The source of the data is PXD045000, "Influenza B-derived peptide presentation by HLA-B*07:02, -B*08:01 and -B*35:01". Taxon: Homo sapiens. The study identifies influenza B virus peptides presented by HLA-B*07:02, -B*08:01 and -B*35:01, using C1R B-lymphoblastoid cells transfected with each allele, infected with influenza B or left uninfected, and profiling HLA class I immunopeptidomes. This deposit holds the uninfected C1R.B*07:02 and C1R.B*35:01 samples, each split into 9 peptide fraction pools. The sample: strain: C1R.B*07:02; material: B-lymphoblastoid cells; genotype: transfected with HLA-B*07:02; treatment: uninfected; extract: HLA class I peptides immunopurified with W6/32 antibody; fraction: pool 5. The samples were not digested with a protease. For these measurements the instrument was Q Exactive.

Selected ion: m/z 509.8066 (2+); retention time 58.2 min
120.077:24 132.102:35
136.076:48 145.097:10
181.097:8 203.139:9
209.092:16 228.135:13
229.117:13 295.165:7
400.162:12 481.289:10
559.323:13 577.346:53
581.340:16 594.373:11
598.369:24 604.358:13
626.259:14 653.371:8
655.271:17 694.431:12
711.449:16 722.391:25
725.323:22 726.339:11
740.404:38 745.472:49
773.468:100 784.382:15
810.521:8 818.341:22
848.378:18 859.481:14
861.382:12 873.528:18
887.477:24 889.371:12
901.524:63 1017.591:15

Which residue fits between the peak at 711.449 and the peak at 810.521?
Here the gap is 99.072, a match for valine (V) with its residue mass of 99.068.

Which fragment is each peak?
181.097 [a2], 209.092 [b2], 228.135 [y2-H2O], 229.117 [y2-NH3], 481.289 [internal RPVQ], 577.346 [b5], 581.340 [y5-NH3], 598.369 [y5], 694.431 [y6-NH3], 711.449 [y6], 745.472 [a7], 773.468 [b7], 810.521 [y7], 873.528 [a8], 901.524 [b8]

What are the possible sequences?
[-17.0265]-QPVLRPVQV
Posterior probability: 99%